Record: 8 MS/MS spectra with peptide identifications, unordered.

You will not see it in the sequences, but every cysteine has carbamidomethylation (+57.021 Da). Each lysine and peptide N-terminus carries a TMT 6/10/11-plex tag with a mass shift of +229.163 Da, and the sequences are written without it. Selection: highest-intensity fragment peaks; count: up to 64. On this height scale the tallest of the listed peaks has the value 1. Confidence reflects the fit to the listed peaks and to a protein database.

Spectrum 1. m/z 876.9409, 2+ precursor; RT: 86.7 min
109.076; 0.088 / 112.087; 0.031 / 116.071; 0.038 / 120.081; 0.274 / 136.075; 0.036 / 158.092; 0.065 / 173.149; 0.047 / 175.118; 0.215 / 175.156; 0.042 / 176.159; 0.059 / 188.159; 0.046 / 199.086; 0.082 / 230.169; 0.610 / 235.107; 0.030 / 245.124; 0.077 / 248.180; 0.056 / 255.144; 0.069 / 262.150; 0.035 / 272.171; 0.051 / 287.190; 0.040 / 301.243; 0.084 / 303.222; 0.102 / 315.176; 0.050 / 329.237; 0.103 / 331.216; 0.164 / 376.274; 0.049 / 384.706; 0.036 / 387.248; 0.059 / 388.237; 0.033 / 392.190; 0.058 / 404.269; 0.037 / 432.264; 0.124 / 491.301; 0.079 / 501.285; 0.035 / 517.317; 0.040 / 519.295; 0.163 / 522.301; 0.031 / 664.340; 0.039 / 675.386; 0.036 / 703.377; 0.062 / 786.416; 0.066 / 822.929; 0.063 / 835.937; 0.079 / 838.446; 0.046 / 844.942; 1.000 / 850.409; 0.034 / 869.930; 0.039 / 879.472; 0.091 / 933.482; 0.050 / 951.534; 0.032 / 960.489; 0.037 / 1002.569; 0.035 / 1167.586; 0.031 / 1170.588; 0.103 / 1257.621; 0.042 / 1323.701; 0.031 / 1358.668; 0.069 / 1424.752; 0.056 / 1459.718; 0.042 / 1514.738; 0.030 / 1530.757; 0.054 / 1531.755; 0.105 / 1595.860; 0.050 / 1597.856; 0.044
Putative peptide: TTSPSM(+15.99)FFSLFSR
Probability: 0.99
Annotated peaks: 175.12 [y1], 262.15 [y2], 522.30 [y4], 331.22 [b1], 432.26 [b2], 519.30 [b3], 703.38 [b5], 850.41 [b6], 158.09 [y1-NH3], 245.12 [y2-NH3], 392.19 [y3-NH3], 1170.59 [y10-CH4SO], 1257.62 [y11-CH4SO], 1358.67 [y12-CH4SO], 501.29 [b3-H2O], 786.42 [b6-CH4SO], 933.48 [b7-CH4SO], 1167.59 [b9-CH4SO], 303.22 [a1], 404.27 [a2], 491.30 [a3], 675.39 [a5], 844.94 [parent-CH4SO(2+)], 112.09 [imm. R-NH3], 120.08 [imm. F], 230.17 [tag ion]

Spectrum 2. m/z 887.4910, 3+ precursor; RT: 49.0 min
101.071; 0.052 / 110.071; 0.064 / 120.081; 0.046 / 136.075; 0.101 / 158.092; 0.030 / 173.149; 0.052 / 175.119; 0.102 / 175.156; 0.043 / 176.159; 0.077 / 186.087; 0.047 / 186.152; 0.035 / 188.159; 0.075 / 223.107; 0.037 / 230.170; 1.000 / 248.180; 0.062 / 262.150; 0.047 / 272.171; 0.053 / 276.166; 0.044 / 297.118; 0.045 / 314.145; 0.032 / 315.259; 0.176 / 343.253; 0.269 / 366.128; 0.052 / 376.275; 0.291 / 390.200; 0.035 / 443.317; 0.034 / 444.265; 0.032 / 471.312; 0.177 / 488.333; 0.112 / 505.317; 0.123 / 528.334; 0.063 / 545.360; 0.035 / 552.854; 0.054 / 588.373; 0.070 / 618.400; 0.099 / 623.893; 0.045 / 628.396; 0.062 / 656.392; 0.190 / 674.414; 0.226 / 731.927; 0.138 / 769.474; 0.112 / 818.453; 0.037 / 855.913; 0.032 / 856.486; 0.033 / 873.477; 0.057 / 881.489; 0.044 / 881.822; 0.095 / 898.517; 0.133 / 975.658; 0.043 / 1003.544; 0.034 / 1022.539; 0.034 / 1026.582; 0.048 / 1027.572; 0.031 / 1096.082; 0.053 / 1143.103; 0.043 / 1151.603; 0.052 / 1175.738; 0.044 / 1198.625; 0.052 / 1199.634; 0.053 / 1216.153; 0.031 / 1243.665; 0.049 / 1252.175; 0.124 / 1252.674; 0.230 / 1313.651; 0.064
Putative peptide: LQGQLEQGDDTAAEKLEK
Probability: 0.99
Annotated peaks: 376.28 [y1], 505.32 [y2], 618.40 [y3], 975.66 [y4], 488.33 [y4(2+)], 552.85 [y5(2+)], 1175.74 [y6], 588.37 [y6(2+)], 623.89 [y7(2+)], 674.41 [y8(2+)], 731.93 [y9(2+)], 343.25 [b1], 471.31 [b2], 528.33 [b3], 656.39 [b4], 769.47 [b5], 898.52 [b6], 1026.58 [b7], 1198.63 [b9], 1313.65 [b10], 1143.10 [b17(2+)], 315.26 [a1], 443.32 [a2], 628.40 [a4], 881.49 [parent-H2O(3+)], 881.82 [parent-NH3(3+)], 158.09 [internal QG-CO], 186.09 [internal QG], 314.15 [internal QGQ], 101.07 [imm. Q], 230.17 [tag ion], 1199.63 [b9 13C]

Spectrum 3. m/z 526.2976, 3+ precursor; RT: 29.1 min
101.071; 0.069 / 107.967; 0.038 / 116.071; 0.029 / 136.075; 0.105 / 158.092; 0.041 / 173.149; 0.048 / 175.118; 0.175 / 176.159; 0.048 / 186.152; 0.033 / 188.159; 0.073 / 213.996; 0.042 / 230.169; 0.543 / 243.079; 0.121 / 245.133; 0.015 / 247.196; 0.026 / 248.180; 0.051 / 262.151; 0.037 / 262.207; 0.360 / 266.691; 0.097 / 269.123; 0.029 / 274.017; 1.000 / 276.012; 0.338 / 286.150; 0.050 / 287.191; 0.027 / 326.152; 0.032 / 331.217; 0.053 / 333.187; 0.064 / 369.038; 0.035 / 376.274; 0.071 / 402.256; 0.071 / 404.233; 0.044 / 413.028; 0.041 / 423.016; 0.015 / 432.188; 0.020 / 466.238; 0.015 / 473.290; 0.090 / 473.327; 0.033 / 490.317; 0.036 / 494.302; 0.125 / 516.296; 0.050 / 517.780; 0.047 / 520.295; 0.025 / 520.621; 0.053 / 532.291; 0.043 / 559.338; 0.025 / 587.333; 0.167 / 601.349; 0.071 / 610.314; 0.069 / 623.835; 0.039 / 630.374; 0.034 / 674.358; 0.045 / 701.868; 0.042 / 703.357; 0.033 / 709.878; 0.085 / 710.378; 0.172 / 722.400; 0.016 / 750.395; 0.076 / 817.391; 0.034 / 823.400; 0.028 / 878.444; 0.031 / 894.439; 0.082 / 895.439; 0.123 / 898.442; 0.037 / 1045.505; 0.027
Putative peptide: TAAQSNQDRK
Probability: 0.90
Annotated peaks: 376.27 [y1], 266.69 [y2(2+)], 623.84 [y9(2+)], 331.22 [b1], 402.26 [b2], 473.29 [b3], 601.35 [b4], 1045.51 [b8], 630.37 [y3-NH3], 520.30 [parent-H2O(3+)], 520.62 [parent-NH3(3+)], 101.07 [imm. Q], 230.17 [tag ion]

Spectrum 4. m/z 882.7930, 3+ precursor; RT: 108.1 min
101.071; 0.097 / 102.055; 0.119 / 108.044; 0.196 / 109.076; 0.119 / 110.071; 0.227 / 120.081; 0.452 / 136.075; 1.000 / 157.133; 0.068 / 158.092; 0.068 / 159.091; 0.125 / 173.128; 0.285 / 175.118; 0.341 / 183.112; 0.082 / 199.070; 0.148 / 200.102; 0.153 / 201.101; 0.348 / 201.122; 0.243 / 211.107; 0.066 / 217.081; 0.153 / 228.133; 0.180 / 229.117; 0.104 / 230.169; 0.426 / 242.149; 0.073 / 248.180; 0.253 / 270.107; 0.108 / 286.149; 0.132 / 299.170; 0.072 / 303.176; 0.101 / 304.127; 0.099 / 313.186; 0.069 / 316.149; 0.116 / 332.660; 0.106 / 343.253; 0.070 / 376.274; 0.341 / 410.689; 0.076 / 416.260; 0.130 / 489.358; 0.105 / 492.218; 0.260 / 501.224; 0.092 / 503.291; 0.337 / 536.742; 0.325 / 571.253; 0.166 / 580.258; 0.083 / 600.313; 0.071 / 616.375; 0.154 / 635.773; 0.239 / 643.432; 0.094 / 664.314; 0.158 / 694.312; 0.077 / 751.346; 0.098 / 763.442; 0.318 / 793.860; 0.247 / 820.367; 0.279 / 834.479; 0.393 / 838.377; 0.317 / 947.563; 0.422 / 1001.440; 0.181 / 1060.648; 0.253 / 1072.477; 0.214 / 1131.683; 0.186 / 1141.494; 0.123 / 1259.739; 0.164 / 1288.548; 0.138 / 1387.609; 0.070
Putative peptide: TM(+15.99)ADSSYASEVQAILAFLSLQR
Probability: 0.99
Annotated peaks: 175.12 [y1], 303.18 [y2], 416.26 [y3], 503.29 [y4], 616.38 [y5], 763.44 [y6], 834.48 [y7], 947.56 [y8], 1060.65 [y9], 1131.68 [y10], 1259.74 [y11], 664.31 [b4], 751.35 [b5], 838.38 [b6], 1001.44 [b7], 1072.48 [b8], 1288.55 [b10], 1387.61 [b11], 158.09 [y1-NH3], 286.15 [y2-NH3], 600.31 [b4-CH4SO], 820.37 [b6-H2O], 1141.49 [b9-H2O], 173.13 [internal LS-CO], 183.11 [internal LS-H2O], 199.07 [internal SE-H2O], 200.10 [internal QA], 201.12 [internal LS], 211.11 [internal EV-H2O], 217.08 [internal SE], 228.13 [internal VQ], 229.12 [internal EV], 242.15 [internal LQ], 299.17 [internal VQA], 313.19 [internal QAI], 316.15 [internal SEV], 101.07 [imm. Q], 102.06 [imm. E], 120.08 [imm. F], 136.08 [imm. Y], 230.17 [tag ion]

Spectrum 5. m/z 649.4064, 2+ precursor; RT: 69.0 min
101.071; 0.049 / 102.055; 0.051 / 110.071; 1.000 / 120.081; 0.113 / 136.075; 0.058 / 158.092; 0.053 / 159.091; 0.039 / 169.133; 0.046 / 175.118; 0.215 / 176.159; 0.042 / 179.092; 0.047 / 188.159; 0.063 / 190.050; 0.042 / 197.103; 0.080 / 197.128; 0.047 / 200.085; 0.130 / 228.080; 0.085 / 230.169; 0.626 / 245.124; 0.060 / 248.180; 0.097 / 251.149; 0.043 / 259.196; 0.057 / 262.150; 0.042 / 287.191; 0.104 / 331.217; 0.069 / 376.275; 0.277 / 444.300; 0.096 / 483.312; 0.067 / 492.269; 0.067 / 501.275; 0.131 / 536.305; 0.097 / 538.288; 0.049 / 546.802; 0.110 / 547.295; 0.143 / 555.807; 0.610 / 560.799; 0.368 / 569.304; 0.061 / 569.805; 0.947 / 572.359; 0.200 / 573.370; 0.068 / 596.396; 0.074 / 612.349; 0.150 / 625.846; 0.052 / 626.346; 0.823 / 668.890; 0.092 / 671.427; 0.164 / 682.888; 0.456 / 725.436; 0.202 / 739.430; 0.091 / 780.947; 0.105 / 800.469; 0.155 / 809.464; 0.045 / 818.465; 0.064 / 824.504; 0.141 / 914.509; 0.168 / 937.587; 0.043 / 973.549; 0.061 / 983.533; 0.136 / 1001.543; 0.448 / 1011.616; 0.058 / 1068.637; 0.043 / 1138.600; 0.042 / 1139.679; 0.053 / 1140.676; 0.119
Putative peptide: GPVLEVIVSR
Probability: 0.90
Annotated peaks: 175.12 [y1], 262.15 [y2], 573.37 [y5], 1011.62 [y9], 287.19 [b1], 483.31 [b3], 596.40 [b4], 725.44 [b5], 824.50 [b6], 937.59 [b7], 158.09 [y1-NH3], 245.12 [y2-NH3], 259.20 [a1], 102.06 [imm. E], 230.17 [tag ion]

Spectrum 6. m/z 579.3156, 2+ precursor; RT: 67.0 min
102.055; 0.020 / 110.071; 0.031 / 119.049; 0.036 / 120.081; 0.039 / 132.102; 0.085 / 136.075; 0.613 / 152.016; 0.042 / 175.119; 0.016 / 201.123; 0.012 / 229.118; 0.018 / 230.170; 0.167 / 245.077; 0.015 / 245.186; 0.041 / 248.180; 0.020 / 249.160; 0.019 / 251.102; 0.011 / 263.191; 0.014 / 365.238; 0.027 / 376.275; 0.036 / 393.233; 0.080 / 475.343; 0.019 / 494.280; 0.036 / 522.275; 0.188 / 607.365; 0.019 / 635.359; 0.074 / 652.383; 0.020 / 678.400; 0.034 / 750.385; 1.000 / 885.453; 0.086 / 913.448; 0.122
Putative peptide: YELDYIL
Probability: 0.99
Annotated peaks: 132.10 [y1], 245.19 [y2], 393.23 [b1], 522.28 [b2], 635.36 [b3], 750.39 [b4], 913.45 [b5], 365.24 [a1], 494.28 [a2], 607.37 [a3], 885.45 [a5], 201.12 [internal LD-CO], 229.12 [internal LD], 102.06 [imm. E], 136.08 [imm. Y], 230.17 [tag ion]

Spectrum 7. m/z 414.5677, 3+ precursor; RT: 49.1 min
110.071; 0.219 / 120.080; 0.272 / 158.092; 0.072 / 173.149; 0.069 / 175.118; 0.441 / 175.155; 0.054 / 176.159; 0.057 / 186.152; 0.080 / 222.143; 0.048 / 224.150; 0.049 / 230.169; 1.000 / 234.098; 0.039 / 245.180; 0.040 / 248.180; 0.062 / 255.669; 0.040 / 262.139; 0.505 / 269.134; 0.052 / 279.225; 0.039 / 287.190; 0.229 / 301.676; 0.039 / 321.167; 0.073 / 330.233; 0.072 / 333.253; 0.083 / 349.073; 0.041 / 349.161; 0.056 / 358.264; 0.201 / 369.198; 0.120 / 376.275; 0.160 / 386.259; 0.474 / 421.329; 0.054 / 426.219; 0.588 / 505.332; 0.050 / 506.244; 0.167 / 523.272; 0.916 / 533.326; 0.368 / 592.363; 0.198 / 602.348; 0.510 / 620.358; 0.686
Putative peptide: GVFSVPGGHR
Probability: 0.99
Annotated peaks: 175.12 [y1], 369.20 [y3], 426.22 [y4], 523.27 [y5], 262.14 [y5(2+)], 287.19 [b1], 386.26 [b2], 533.33 [b3], 620.36 [b4], 158.09 [y1-NH3], 506.24 [y5-NH3], 602.35 [b4-H2O], 358.26 [a2], 505.33 [a3], 592.36 [a4], 349.16 [internal PGGH], 110.07 [imm. H], 120.08 [imm. F], 230.17 [tag ion]

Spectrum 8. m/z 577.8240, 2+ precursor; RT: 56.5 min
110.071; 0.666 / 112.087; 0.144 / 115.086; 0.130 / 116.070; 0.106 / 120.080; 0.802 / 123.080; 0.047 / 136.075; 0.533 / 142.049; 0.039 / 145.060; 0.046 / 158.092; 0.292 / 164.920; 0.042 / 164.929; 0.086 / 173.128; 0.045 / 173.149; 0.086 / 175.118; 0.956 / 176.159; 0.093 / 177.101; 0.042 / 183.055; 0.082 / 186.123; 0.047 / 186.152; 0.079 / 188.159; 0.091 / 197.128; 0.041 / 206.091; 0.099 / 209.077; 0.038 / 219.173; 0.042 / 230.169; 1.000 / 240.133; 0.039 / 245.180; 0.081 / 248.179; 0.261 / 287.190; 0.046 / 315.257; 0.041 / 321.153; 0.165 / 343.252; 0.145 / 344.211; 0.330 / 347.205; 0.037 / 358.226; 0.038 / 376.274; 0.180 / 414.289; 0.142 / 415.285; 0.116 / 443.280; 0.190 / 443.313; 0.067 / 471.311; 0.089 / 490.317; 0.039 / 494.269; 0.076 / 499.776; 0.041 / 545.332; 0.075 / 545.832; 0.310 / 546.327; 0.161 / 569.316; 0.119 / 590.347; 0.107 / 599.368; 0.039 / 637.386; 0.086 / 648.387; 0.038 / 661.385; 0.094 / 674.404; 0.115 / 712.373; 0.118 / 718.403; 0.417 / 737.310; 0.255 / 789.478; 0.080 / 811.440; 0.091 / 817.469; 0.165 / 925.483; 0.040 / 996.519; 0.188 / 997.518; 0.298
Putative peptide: NVFAGVYR
Probability: 0.90
Annotated peaks: 175.12 [y1], 494.27 [y4], 712.37 [y6], 811.44 [y7], 344.21 [b1], 443.28 [b2], 590.35 [b3], 661.39 [b4], 718.40 [b5], 817.47 [b6], 158.09 [y1-NH3], 321.15 [y2-NH3], 415.29 [a2], 789.48 [a6], 569.32 [parent-NH3(2+)], 112.09 [imm. R-NH3], 120.08 [imm. F], 136.08 [imm. Y], 230.17 [tag ion]

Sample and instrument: The sample under study is from Mus musculus. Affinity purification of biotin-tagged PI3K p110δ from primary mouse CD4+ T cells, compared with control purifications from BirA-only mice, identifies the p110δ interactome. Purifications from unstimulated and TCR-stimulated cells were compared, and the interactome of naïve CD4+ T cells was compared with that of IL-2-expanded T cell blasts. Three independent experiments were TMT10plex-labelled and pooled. Experimental condition: material: CD4+ T cell blasts; extract: streptavidin affinity purification; mixed: p110δ-AviTag vs control pull-down, unstimulated vs TCR-stimulated. Digested with trypsin. Run on Q Exactive Plus, fragmented with HCD.